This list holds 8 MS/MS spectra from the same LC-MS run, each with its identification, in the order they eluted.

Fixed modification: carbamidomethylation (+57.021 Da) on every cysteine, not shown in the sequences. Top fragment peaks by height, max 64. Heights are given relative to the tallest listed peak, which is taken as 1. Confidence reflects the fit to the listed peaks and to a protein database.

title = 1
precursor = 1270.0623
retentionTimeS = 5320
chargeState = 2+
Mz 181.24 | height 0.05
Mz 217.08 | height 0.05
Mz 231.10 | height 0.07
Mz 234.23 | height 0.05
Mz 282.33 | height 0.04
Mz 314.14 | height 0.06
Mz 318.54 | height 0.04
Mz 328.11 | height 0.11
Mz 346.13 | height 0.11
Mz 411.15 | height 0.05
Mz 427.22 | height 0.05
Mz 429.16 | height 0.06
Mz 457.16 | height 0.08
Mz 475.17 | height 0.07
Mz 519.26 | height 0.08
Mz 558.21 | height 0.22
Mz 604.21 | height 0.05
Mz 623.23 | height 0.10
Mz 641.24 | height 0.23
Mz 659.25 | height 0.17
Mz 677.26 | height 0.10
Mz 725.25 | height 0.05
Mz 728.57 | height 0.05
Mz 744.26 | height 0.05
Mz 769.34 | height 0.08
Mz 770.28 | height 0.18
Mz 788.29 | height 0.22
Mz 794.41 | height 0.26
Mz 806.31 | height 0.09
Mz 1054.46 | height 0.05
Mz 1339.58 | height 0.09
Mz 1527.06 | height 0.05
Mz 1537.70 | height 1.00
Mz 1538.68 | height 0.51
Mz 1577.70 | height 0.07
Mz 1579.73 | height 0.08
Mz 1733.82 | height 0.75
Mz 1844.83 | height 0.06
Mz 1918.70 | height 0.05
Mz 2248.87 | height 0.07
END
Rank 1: ETDETTEPVPTGEVEEEYEVEK
Estimated probability: 0.90
Competing matches: none found
Assigned peaks: 1537.70 y13, 1733.82 y15, 558.21 b5-H2O, 788.29 b7-H2O, 659.25 b6-H2O, 346.13 b3, 328.11 b3-H2O, 677.26 b6, 806.31 b7, 1339.58 y11, 457.16 b4-H2O, 769.34 y13++, 231.10 b2, 475.17 b4, 1844.83 y16-H2O, 1054.46 y8, 217.08 int(TD), 427.22 int(TEPV)

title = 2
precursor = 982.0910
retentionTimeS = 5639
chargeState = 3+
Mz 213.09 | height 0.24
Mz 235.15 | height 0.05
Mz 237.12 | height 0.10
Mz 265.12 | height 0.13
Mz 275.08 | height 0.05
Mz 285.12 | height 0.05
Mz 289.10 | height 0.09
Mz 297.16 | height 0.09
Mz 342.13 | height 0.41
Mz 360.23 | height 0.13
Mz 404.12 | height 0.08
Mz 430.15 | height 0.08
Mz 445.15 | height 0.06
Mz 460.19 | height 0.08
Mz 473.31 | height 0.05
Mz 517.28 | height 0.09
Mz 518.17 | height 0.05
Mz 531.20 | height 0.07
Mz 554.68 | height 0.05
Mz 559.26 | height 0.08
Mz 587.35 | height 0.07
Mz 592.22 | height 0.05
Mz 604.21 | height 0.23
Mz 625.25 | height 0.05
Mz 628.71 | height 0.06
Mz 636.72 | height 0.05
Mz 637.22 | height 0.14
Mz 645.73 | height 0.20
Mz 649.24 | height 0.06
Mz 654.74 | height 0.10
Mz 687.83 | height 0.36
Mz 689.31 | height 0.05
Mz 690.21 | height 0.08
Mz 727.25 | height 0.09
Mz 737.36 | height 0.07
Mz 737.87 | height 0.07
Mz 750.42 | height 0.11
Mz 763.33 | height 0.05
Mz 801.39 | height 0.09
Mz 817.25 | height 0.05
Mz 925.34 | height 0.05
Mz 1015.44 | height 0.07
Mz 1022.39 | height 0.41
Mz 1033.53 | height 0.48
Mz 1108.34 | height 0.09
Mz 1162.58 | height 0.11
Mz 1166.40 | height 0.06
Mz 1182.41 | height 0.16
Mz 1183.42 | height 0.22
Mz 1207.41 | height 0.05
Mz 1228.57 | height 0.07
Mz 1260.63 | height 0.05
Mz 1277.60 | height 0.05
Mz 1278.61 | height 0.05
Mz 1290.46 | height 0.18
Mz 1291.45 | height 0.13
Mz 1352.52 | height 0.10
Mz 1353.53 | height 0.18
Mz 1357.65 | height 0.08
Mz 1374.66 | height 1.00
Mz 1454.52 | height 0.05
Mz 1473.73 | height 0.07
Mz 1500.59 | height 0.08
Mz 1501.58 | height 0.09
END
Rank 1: CQDNGDGSCNVTYVPDEPGEYNINVK
Estimated probability: 0.99
Competing matches: none found
Assigned peaks: 1374.66 y12, 1033.53 y9, 342.13 int(PDE), 687.83 y12++, 213.09 int(PD), 1290.46 b12-H2O, 1291.45 b12-NH3, 360.23 y3, 265.12 int(TY), 1162.58 y10, 750.42 y6, 237.12 int(TY-CO), 517.28 y9++, 289.10 b2, 1108.34 b10, 404.12 b3, 690.21 b6, 1357.65 y12-NH3, 737.87 y13++ isotope, 1473.73 y13, 587.35 y5, 737.36 y13++, 473.31 y4, 275.08 int(CN), 625.25 int(PDEPGE), 1278.61 y11 isotope, 518.17 b4, 1277.60 y11, 1454.52 b13-NH3, 1207.41 b11, 817.25 b8-NH3

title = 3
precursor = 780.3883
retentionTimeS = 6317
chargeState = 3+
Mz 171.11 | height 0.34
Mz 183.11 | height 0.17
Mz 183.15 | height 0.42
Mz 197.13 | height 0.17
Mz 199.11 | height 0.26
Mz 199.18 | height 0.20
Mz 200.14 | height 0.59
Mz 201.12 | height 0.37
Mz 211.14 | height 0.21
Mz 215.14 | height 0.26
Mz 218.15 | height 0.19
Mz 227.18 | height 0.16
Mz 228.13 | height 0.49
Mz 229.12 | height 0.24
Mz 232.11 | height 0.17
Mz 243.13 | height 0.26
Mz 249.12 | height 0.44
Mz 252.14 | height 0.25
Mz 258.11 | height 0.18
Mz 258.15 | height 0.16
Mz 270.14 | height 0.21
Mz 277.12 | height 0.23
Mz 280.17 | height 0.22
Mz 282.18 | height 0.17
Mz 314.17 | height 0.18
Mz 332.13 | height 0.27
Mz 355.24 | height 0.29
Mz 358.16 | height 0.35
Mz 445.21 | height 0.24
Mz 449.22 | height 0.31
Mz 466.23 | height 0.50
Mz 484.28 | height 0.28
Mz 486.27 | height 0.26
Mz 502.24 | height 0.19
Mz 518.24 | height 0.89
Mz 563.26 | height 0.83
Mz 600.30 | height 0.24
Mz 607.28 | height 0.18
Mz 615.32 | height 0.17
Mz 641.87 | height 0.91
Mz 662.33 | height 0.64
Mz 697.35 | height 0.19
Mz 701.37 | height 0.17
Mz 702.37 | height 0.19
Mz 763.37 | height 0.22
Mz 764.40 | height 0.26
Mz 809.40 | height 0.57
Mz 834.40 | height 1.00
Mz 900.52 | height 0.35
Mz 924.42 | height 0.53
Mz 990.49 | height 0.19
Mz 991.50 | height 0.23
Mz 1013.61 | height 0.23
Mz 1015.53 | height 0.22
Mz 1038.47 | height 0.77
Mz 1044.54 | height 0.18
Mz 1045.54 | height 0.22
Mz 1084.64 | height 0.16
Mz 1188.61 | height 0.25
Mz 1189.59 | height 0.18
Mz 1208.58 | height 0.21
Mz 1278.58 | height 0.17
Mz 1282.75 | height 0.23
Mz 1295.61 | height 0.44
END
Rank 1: NLDKEYAPISGLNDFVNCAAK
Estimated probability: 0.99
Competing matches: none found
Assigned peaks: 834.40 b7, 563.26 y5, 1038.47 y9, 662.33 y6, 200.14 a2, 809.40 y7, 924.42 y8, 466.23 b8++, 228.13 b2, 1295.61 y12, 183.15 int(PI-CO), 201.12 y2-NH3, 171.11 int(GL), 449.22 y4, 1188.61 b11, 600.30 b5, 229.12 int(LD), 763.37 b6, 1045.54 b9 isotope, 211.14 int(PI), 1208.58 y11, 990.49 y18-NH3++, 218.15 y2, 1044.54 b9, 1278.58 y12-NH3, 282.18 int(API), 258.15 int(KE)

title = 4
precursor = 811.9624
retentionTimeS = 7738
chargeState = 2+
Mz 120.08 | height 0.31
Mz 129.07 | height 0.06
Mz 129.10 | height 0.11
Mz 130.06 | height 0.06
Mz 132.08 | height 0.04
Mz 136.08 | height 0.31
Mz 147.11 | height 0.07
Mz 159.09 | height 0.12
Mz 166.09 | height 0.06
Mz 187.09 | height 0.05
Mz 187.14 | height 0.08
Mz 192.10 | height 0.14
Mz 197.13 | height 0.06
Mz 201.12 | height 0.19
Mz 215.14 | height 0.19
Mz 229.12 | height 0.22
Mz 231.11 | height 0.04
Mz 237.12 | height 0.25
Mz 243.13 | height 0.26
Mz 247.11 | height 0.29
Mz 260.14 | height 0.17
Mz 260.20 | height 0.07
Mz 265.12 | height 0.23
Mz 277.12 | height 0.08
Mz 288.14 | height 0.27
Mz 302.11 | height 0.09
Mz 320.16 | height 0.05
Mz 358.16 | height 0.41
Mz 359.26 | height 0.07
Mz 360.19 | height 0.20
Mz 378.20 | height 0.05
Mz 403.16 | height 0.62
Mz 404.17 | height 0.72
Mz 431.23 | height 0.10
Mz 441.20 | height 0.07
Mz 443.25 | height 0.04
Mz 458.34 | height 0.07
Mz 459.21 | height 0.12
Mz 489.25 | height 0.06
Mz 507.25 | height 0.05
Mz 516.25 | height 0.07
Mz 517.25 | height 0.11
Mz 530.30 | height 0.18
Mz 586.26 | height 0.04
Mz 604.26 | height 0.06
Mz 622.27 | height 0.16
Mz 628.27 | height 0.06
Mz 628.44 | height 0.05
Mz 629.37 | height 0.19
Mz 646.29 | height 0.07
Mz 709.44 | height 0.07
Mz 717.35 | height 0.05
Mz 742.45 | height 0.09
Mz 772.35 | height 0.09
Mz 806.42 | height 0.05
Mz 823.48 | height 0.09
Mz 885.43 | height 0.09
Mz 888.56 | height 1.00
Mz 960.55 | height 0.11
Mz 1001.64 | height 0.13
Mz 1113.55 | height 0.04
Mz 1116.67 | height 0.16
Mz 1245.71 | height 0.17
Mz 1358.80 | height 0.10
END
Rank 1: YTLEDIPYGLVVIK
Estimated probability: 0.99
Competing matches: none found
Assigned peaks: 888.56 y8, 358.16 int(LED), 136.08 Imm-Y, 247.11 b2-H2O, 237.12 a2, 265.12 b2, 360.19 b3-H2O, 629.37 int(PYGLVV), 530.30 int(PYGLV), 1245.71 y11, 1116.67 y10, 622.27 b5, 1001.64 y9, 459.21 int(TLED), 129.10 y1-H2O, 1358.80 y12, 431.23 int(IPYG), 260.20 y2, 147.11 y1, 458.34 y4, 359.26 y3, 604.26 b5-H2O, 378.20 b3, 507.25 b4, 628.44 y6, 717.35 b6-H2O

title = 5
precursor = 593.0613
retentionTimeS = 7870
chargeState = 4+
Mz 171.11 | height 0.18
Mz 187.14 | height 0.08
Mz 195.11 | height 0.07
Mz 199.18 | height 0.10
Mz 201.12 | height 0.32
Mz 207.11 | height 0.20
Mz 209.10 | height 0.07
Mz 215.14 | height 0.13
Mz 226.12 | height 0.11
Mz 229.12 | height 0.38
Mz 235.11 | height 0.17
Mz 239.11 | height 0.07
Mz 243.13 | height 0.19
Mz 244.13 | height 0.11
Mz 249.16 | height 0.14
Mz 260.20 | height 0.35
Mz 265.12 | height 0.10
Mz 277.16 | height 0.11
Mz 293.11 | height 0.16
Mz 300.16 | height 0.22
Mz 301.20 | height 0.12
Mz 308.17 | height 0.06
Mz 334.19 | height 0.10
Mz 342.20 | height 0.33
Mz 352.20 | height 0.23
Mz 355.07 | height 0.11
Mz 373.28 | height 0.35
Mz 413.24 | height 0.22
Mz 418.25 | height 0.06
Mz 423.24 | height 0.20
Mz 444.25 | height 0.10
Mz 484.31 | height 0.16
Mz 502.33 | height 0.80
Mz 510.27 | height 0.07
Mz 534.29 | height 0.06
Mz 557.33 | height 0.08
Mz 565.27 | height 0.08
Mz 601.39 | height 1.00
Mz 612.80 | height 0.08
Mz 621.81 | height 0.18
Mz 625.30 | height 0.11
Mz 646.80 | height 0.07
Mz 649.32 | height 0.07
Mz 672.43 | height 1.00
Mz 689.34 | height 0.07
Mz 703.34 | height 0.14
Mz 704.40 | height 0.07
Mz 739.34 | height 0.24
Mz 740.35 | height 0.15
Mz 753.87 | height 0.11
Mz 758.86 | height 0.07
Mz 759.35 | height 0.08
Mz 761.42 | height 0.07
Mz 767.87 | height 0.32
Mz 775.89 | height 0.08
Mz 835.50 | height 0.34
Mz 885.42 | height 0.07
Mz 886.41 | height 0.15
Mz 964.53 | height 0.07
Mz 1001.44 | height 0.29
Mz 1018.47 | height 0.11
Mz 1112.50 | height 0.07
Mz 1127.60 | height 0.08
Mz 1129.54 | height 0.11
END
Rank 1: ITHASDNFDKLYEYAVELIK
Estimated probability: 0.99
Competing matches: none found
Assigned peaks: 601.39 y5, 672.43 y6, 502.33 y4, 229.12 int(VE), 373.28 y3, 260.20 y2, 835.50 y7, 342.20 int(VEL), 767.87 b13++, 201.12 int(VE-CO), 1001.44 b9, 739.34 b7, 352.20 b3, 300.16 int(AVE), 413.24 int(AVEL), 207.11 int(YA-CO), 423.24 b4, 243.13 int(EL), 621.81 b11++, 171.11 int(AV), 235.11 int(YA), 293.11 int(YE), 484.31 y4-H2O, 886.41 b8, 249.16 int(LY-CO), 703.34 b12++, 215.14 b2, 301.20 y5++, 625.30 b6, 1129.54 b10, 277.16 int(LY), 244.13 int(DK), 334.19 b3-H2O, 265.12 int(YE-CO), 612.80 b11-H2O++, 759.35 b13-NH3++, 1127.60 y9, 187.14 y3++, 565.27 b10++, 209.10 int(HA), 964.53 y8, 239.11 int(TH), 758.86 b13-H2O++, 1112.50 b10-NH3, 510.27 b5, 418.25 y7++, 534.29 int(KLYE)

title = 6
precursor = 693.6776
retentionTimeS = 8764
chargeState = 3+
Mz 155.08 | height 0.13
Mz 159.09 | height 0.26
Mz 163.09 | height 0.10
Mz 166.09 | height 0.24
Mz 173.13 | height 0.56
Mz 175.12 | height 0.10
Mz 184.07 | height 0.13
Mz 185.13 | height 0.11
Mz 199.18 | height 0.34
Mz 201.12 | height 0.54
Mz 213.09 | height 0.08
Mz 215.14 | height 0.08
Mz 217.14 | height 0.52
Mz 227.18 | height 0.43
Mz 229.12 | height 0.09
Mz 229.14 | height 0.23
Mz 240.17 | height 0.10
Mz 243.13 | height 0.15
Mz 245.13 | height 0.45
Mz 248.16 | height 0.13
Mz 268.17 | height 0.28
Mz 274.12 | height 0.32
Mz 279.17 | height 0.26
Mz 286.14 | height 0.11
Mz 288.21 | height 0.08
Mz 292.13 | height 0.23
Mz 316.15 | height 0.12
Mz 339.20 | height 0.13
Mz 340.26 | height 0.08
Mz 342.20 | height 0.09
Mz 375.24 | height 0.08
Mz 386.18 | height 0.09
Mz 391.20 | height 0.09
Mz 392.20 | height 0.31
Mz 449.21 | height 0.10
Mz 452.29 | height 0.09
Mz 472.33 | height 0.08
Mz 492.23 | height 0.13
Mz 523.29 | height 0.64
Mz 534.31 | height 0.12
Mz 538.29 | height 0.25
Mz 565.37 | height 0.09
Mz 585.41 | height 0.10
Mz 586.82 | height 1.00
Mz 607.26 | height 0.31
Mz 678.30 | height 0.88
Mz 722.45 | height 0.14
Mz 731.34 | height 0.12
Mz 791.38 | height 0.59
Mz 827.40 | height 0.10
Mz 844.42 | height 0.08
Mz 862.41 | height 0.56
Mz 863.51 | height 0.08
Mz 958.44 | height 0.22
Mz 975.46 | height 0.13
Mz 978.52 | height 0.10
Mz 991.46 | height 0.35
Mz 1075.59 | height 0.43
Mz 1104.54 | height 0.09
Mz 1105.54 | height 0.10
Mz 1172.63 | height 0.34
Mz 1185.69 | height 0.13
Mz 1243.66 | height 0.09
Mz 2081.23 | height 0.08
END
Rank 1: QKDMLDLMLEAIADDETK
Estimated probability: 0.99
Competing matches: none found
Assigned peaks: 678.30 y6, 791.38 y7, 862.41 y8, 991.46 y9, 607.26 y5, 958.44 b8-NH3, 248.16 y2, 492.23 y4, 975.46 b8, 731.34 b6, 1105.54 y10 isotope, 827.40 b7-NH3, 342.20 int(LDL), 1104.54 y10, 844.42 b7

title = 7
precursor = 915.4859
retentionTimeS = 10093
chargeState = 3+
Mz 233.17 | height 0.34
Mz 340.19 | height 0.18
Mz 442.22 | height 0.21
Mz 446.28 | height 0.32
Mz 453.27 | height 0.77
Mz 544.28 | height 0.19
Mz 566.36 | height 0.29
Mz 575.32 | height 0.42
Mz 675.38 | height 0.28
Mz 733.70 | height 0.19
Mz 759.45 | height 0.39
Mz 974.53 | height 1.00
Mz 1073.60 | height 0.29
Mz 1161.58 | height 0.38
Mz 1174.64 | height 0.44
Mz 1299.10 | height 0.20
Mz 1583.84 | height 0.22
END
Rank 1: FLTEALSQGDVYFVTVSQAIEWIK
Estimated probability: 0.90
Competing matches: none found
Assigned peaks: 974.53 y8, 1174.64 y10, 575.32 y4, 759.45 y6, 1161.58 b11, 233.17 a2, 446.28 y3, 1073.60 y9, 675.38 b6, 1583.84 y13, 544.28 b5-H2O

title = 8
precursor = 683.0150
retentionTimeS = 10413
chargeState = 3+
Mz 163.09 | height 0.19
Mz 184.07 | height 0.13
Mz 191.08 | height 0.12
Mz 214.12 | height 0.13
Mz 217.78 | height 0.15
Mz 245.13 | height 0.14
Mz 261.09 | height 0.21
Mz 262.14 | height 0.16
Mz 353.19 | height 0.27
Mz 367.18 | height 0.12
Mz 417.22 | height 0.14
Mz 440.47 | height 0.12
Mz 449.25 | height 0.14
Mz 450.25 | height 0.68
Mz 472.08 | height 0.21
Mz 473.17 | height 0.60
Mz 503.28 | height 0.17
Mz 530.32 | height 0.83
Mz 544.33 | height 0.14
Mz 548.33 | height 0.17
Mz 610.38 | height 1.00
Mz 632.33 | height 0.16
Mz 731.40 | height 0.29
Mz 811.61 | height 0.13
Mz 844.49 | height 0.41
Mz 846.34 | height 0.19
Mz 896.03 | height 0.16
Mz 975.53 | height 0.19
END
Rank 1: MELPMEDILMLVEAGIDK
Estimated probability: 0.90
Competing matches: none found
Assigned peaks: 473.17 int(PMED), 844.49 y8, 731.40 y7, 261.09 b2, 975.53 y9, 846.34 b7, 503.28 y5, 262.14 y2, 632.33 y6

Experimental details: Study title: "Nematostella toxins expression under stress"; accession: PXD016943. In terms of species, the sample is from Nematostella vectensis. Three female polyps per tube frozen in liquid nitrogen, lysed in 8 M urea/400 mM ammonium bicarbonate, centrifuged, BCA assay; 10 µg protein analysed by LC-MS/MS on Q Exactive Plus, label-free quantification, technical triplicates. The sample: material: whole polyps (3 females pooled); strain: North Carolina population; treatment: control (20 °C, normal conditions). The peptides come from proteins digested with trypsin. How were the ions fragmented? By HCD.